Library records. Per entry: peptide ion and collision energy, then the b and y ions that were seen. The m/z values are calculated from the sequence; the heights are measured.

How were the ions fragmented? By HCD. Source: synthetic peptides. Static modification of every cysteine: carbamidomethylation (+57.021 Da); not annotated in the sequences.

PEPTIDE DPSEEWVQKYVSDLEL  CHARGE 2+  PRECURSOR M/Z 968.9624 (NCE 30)
132.1019	14	y1
213.0870	23	b2
261.1445	30	y2
300.1190	28	b3
429.1616	34	b4
558.2042	100	b5
681.3223	11	b11++
724.8383	12	b12++
744.2835	91	b6
782.3517	22	b13++
843.3519	84	b7
966.5142	25	y8
971.4105	47	b8
1099.5055	17	b9
1193.6412	22	y10
1262.5688	42	b10
1361.6372	27	b11

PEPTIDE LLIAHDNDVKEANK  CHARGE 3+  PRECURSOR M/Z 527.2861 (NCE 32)
131.0815	1	y2++
147.1128	14	y1
227.1754	64	b2
261.1557	13	y2
295.1689	8	y5++
332.1928	18	y3
340.2595	7	b3
344.7030	32	y6++
411.2966	2	b4
459.2380	4	y8++
461.2354	27	y4
516.7515	8	y9++
548.3555	3	b5
560.3115	2	b10++
585.2809	100	y10++
589.3304	26	y5
620.7994	93	y11++
624.8328	2	b11++
663.3824	2	b6
677.3415	87	y12++
733.8835	28	y13++
803.4258	4	y7
892.4523	18	b8
917.4687	12	y8
991.5208	3	b9
1032.4956	30	y9
1169.5546	4	y10
1240.5917	2	y11

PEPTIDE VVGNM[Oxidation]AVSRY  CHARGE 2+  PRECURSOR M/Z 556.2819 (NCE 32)
182.0812	6	y1
199.1441	28	b2
256.1656	5	b3
338.1823	6	y2
370.2085	2	b4
371.6812	7	y6++
425.2143	43	y3
428.7027	5	y7++
457.2134	3	y8++
506.7477	12	y9++
517.2439	1	b5
524.2827	30	y4
588.2810	3	b6
595.3198	46	y5
687.3494	2	b7
742.3552	17	y6
856.3982	8	y7
913.4196	100	y8
1012.4880	8	y9

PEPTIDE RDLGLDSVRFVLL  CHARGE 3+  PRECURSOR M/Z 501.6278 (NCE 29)
132.1019	31	y1
245.1860	12	y2
272.1353	1	b2
442.2408	8	b4
506.7803	11	b9++
555.3250	5	b5
580.3146	30	b10++
629.8488	100	b11++
647.4239	3	y5
670.3519	8	b6
686.3908	95	b12++
746.4923	1	y6
833.5244	2	y7
948.5513	2	y8

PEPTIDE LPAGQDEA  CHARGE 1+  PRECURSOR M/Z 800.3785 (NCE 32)
211.1441	37	b2
282.1812	20	b3
334.1245	12	y3
339.2027	14	b4
467.2613	26	b5
519.2045	12	y5
582.2882	42	b6
687.2944	100	y7
711.3308	22	b7

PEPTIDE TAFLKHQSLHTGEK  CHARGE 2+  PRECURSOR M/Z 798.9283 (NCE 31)
147.1128	21	y1
173.0921	24	b2
320.1605	83	b3
333.1768	45	y3
433.2445	21	b4
434.2245	28	y4
518.7621	10	y9++
571.2834	21	y5
582.3196	14	b10++
582.8096	21	y10++
639.3517	17	y11++
712.8859	24	y12++
725.8755	38	b13++
748.4044	10	y13++
771.3995	28	y7
899.4581	28	y8
1026.5731	14	b9
1036.5171	100	y9
1164.6119	31	y10

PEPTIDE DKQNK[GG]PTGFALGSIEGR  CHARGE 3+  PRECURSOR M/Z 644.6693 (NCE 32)
175.1190	4	y1
181.0951	2	y3++
232.1404	11	y2
244.1292	5	b2
361.1830	5	y3
372.1878	4	b3
486.2307	5	b4
561.2991	16	y5
565.7831	3	b9++
601.3016	9	b10++
602.8196	5	y12++
618.3206	100	y6
728.3686	13	b5
731.4046	49	y7
802.4418	32	y8
926.4690	3	b7
949.5101	6	y9
983.4905	3	b8
1006.5316	12	y10
1107.5793	6	y11
1130.5588	3	b9
1201.5961	4	b10
1204.6321	7	y12

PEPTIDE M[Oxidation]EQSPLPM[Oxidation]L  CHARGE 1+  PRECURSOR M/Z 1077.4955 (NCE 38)
277.0853	16	b2
279.1373	20	y2
376.1901	100	y3
405.1439	18	b3
489.2741	4	y4
492.1759	12	b4
586.3269	2	y5
589.2286	1	b5

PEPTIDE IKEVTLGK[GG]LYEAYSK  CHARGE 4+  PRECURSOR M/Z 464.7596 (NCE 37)
147.1128	38	y1
199.1077	7	y3++
234.1448	100	y2
242.1863	18	b2
286.1761	4	b5++
371.2289	22	b3
397.2082	58	y3
468.2453	67	y4
492.2979	2	b8++
558.2902	5	y8++
571.3450	23	b5
586.8010	4	y9++
597.2878	46	y5
684.4291	5	b6
741.4505	3	b7
760.3512	52	y6
873.4352	45	y7
983.5884	5	b8
1172.5946	4	y9

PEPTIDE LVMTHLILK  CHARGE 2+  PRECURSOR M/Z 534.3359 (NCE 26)
147.1128	49	y1
213.1598	37	b2
260.1969	7	y2
344.2002	3	b3
373.2809	3	y3
428.2597	34	y7++
477.7939	24	y8++
486.3650	4	y4
623.4239	11	y5
695.3909	9	b6
724.4716	25	y6
808.4750	10	b7
855.5121	100	y7
954.5805	7	y8

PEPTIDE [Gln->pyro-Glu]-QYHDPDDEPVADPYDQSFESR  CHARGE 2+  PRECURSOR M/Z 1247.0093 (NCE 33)
175.1190	4	y1
262.1510	13	y2
391.1936	3	y3
412.1616	36	b3
527.1885	100	b4
538.2620	3	y4
624.2413	2	b5
625.2940	6	y5
739.2682	7	b6
753.3526	24	y6
854.2952	22	b7
868.3795	4	y7
983.3377	22	b8
1031.4429	1	y8
1080.3905	2	b9
1128.4956	76	y9
1179.4589	4	b10
1243.5226	7	y10
1250.4960	3	b11
1314.5597	6	y11
1365.5229	9	b12
1413.6281	1	y12
1510.6809	15	y13
1639.7235	4	y14
1754.7504	2	y15
1966.8301	4	y17

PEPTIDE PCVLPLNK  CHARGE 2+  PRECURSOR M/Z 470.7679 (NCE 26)
147.1128	27	y1
258.0907	100	b2
261.1557	44	y2
357.1591	74	b3
374.2398	6	y3
422.2415	18	y7++
470.2432	79	b4
567.2960	20	b5
584.3766	54	y5
680.3800	23	b6
683.4450	95	y6
794.4229	8	b7
843.4757	92	y7

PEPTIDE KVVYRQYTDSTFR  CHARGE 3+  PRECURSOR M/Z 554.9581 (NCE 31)
175.1190	5	y1
228.1707	3	b2
327.2391	1	b3
510.2671	15	y4
577.3036	2	b9++
587.2860	3	y9++
625.2940	4	y5
668.8177	20	y10++
718.3519	100	y11++
726.3417	4	y6
767.8860	73	y12++
889.4050	2	y7
1017.4636	1	y8